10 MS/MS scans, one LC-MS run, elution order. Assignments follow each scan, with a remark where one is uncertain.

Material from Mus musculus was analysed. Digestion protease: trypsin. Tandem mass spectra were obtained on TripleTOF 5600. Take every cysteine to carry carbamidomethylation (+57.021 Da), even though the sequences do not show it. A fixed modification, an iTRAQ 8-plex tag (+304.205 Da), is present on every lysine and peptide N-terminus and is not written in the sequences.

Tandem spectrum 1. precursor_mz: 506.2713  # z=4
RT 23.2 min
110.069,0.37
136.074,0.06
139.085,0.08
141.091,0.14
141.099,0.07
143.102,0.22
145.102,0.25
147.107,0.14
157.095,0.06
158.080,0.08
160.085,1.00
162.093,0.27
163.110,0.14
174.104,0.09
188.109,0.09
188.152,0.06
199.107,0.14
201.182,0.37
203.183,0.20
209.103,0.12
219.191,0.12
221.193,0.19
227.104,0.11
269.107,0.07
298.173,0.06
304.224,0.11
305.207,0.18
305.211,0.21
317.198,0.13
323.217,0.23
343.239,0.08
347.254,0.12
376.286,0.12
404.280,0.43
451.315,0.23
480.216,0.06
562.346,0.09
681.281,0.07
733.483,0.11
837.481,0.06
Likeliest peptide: VPENTMHAMQQK (60%); alternatively none of these (40%)
Identified fragments:
y1: 451.32
b1: 404.28
y2-NH3: 562.35
a1: 376.29
imm H: 110.07
tag ion: 305.21

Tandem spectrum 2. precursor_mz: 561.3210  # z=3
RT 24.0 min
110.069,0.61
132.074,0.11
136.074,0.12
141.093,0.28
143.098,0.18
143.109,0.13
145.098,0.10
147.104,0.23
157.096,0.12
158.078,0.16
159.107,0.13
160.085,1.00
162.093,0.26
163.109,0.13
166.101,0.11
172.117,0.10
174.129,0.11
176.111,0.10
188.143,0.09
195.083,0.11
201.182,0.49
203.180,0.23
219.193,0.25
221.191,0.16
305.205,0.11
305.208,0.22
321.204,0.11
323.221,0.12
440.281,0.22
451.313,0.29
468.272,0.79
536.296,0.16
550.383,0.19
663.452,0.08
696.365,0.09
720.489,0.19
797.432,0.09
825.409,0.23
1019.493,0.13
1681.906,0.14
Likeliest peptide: YPMEHGIVK (99%)
Residues whose order the peaks leave open: P2-M3
Identified fragments:
y1: 451.31
y2: 550.38
y4: 720.49
b1: 468.27
b3: 696.37
b4: 825.41
b6: 1019.49
a1: 440.28
imm H: 110.07
imm Y: 136.07
tag ion: 305.21

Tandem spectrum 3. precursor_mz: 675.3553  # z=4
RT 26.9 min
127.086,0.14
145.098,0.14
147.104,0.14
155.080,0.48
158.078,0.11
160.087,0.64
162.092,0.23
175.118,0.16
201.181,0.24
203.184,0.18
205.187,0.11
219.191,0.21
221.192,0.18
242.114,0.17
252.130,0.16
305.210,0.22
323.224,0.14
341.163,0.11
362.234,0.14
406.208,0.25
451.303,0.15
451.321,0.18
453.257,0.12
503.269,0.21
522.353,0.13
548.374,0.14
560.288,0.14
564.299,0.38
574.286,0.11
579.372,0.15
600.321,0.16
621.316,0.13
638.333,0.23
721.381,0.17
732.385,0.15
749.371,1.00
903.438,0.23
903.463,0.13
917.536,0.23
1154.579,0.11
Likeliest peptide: GSDGQPGPPGPPGTAGFPGSPGAK (90%)
Residues whose order the peaks leave open: S2-D3, P6-G7, P8-G10, P11-F17, P18-P21
Identified fragments:
y1: 451.32
y2: 522.35
y3: 579.37
y7: 917.54
b1: 362.23
b3: 564.30
b4: 621.32
b5: 749.37
b7: 903.44
b10: 1154.58
a5: 721.38
PGS internal: 242.11
PGPPG internal: 406.21
tag ion: 305.21

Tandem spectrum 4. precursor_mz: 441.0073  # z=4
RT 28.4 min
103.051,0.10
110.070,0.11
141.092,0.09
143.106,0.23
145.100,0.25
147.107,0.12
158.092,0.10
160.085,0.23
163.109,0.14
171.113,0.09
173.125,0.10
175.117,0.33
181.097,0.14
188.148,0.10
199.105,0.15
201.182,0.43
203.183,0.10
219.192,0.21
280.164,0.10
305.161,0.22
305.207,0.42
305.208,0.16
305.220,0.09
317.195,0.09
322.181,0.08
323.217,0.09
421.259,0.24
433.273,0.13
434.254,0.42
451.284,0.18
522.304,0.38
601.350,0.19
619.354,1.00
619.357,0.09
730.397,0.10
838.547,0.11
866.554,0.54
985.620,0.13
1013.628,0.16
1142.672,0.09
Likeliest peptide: EKFEPTVFR (99%)
Residues whose order the peaks leave open: none
Identified fragments:
y1: 175.12
y2: 322.18
y3: 421.26
y4: 522.30
y5: 619.36
b1: 434.25
b2: 866.55
b3: 1013.63
b4: 1142.67
y1-NH3: 158.09
y2-NH3: 305.16
y5-H2O: 601.35
y6-H2O: 730.40
a2: 838.55
a3: 985.62

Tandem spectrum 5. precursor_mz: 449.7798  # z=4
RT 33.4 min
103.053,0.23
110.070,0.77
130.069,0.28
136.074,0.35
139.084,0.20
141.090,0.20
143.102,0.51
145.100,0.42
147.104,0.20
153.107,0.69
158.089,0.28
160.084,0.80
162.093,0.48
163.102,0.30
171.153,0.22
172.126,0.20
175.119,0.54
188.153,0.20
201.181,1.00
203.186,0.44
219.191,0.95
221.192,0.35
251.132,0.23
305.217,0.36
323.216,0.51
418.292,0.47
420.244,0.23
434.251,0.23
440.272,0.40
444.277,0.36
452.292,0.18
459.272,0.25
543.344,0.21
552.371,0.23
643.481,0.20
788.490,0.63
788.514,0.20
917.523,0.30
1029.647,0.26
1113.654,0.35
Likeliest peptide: RVLDELTLTK (90%)
Residues whose order the peaks leave open: R1-D4, L6-L8, T9-K10
Identified fragments:
y2: 552.37
b4: 788.49
b5: 917.52
b5++: 459.27
b7-H2O: 1113.65

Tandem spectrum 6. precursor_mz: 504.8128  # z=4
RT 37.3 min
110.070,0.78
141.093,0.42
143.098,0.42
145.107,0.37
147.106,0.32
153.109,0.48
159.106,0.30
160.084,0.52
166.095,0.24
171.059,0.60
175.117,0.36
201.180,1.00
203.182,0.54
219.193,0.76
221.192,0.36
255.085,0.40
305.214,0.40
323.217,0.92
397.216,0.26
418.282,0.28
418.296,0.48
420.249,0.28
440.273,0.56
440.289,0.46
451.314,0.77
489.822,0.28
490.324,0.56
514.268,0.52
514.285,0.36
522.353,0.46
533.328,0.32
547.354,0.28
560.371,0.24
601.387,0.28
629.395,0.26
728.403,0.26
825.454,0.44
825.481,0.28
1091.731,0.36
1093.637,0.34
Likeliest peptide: LKELVPTLPQNR (90%)
Residues whose order the peaks leave open: K2-E3, L4-V5, T7-L8, P9-N11
Identified fragments:
y1: 175.12
y4: 514.27
y6: 728.40
y7: 825.45
b1: 418.30
b3++: 490.32
tag ion: 305.21

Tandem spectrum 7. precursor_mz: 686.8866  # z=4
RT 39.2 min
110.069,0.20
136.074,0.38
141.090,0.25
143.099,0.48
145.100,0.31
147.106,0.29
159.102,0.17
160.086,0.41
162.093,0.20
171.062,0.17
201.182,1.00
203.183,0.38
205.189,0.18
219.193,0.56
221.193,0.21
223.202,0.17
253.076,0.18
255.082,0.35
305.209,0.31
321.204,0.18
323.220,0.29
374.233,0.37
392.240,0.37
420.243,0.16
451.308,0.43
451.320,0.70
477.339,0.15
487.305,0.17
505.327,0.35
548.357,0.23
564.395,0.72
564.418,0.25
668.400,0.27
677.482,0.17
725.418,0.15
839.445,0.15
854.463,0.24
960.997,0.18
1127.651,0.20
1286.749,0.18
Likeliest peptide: SIYGEKFEDENFILK (99%)
Residues whose order the peaks leave open: F7-D9, E10-N11
Identified fragments:
y1: 451.32
y2: 564.40
y3: 677.48
b1: 392.24
b2: 505.33
b3: 668.40
b4: 725.42
b5: 854.46
b6: 1286.75
b9++: 839.45
b11++: 961.00
a2: 477.34
imm Y: 136.07

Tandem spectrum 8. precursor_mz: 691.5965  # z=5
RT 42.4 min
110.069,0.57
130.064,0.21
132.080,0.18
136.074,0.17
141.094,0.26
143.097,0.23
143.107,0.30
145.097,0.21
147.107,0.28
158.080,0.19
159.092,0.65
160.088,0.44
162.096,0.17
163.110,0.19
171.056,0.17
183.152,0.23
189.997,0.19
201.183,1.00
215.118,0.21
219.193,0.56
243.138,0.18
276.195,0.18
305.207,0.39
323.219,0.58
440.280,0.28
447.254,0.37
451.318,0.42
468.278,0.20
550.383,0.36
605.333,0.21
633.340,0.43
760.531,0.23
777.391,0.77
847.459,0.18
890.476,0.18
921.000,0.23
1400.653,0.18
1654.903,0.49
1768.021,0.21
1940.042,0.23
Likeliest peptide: YHIEVNRVPAGNWVLIEGVDQPIVK (90%)
Residues whose order the peaks leave open: I3-E4, V5-N12, L15-Q21, P22-I23
Identified fragments:
y1: 451.32
y2: 550.38
y4: 760.53
b1: 468.28
b2: 605.33
b4: 847.46
b12: 1654.90
b13++: 921.00
b14: 1940.04
a1: 440.28
imm H: 110.07
imm Y: 136.07
imm W: 159.09

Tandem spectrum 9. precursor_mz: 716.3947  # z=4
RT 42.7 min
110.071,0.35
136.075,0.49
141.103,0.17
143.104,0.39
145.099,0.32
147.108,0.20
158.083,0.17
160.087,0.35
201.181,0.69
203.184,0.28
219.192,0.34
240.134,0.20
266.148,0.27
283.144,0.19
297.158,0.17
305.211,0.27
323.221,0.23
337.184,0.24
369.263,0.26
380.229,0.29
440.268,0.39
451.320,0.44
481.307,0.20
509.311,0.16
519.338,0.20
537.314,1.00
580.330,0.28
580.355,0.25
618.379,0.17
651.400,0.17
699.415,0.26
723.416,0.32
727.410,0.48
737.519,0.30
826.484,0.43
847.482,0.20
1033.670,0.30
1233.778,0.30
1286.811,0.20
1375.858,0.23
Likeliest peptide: GFAFVYFENVDDAKEAK (90%)
Residues whose order the peaks leave open: G1-F2, Y6-K14, E15-A16
Identified fragments:
y1: 451.32
y3: 651.40
b2: 509.31
b3: 580.33
b4: 727.41
b5: 826.48
a2: 481.31
a4: 699.42
imm Y: 136.08

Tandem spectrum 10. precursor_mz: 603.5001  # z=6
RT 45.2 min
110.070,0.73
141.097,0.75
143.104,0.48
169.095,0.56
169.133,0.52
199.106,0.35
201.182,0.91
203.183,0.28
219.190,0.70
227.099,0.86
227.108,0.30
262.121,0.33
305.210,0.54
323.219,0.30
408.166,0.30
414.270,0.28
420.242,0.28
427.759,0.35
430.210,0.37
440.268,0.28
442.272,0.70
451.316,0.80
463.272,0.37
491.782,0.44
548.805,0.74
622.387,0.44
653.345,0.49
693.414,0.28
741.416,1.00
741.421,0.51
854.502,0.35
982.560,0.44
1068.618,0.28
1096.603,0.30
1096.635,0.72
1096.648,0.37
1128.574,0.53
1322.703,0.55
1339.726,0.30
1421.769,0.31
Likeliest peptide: HIADLAGNPDLVLPVPAFNVINGGSHAGNK (90%)
Residues whose order the peaks leave open: I2-D4, P9-L11, V12-H26, G28-N29
Identified fragments:
y1: 451.32
y3: 622.39
y4: 693.41
b1: 442.27
b4: 741.42
b5: 854.50
b5++: 427.76
b6++: 463.27
b7: 982.56
b7++: 491.78
b8: 1096.60
b8++: 548.81
b11: 1421.77
y9-NH3: 1128.57
y11-H2O: 1339.73
a1: 414.27
PA internal: 169.10
FN internal: 262.12
PAFN internal: 430.21
imm H: 110.07
tag ion: 305.21